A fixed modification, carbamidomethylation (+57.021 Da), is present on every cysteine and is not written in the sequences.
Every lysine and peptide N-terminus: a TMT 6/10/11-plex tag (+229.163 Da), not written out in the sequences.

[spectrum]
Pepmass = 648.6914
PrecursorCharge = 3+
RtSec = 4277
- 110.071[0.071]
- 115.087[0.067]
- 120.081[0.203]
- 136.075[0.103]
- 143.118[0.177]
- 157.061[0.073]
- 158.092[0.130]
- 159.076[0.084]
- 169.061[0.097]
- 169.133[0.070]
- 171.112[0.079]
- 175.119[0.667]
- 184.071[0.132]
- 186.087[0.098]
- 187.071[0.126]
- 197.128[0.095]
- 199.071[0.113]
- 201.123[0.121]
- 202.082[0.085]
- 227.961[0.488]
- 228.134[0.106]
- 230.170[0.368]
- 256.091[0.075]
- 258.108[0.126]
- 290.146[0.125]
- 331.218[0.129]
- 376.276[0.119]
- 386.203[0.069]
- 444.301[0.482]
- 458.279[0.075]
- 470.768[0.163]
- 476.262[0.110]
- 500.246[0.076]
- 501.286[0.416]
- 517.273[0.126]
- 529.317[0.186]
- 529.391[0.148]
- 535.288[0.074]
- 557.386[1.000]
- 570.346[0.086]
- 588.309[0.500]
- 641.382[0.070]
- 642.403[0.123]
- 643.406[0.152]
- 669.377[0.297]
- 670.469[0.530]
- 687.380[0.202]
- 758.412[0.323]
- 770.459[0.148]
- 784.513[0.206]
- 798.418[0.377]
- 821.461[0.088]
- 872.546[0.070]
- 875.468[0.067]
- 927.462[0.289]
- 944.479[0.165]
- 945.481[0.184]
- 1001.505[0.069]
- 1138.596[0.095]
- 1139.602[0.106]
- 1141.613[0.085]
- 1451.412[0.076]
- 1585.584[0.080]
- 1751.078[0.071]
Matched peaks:
mz,ion
143.118,internal-AV-28
158.092,y1-17
159.076,internal-EG-28
169.061,internal-EG-18
171.112,internal-AV
175.119,y1
184.071,internal-NS-18
186.087,internal-AN
187.071,internal-EG
202.082,internal-NS
228.134,internal-LN
230.170,tag ion
258.108,internal-GEA
290.146,y2
331.218,b1
386.203,y3-17
444.301,b2
500.246,y4-17
517.273,y4
529.391,a3
557.386,b3
588.309,y5
670.469,b4
687.380,y6
758.412,y7
784.513,b5
798.418,y15-18^2
944.479,y9
945.481,y9 isotope
Leading candidate: TILLNSEGEAVANLDR (confidence 0.99)
Modifications: only the fixed ones
Elemental formula: C80[13C]4H143N22[15N]O29
Calculated monoisotopic mass: 1943.0527 Da
Precursor mass error: -0.1 ppm
Matched intensity: 60%
From protein: Lamin Dm0 (Lam, P08928)
Position in protein: 561-576
Observed mass: 1943.052 Da
Order not shown by the fragments: S6-E7, G8-E9, N13-L14

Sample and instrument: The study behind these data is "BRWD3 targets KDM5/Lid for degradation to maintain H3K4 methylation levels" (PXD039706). The analysed material came from Drosophila melanogaster. Conditions of this sample: material: embryos; time: 18-24 h after egg laying; extract: anti-HA immunoprecipitation; mixed conditions: BRWD3-HA IP and Oregon-R control IP, 3 replicates each. Protease: trypsin. Fragment spectra were generated by HCD and measured on Orbitrap Fusion.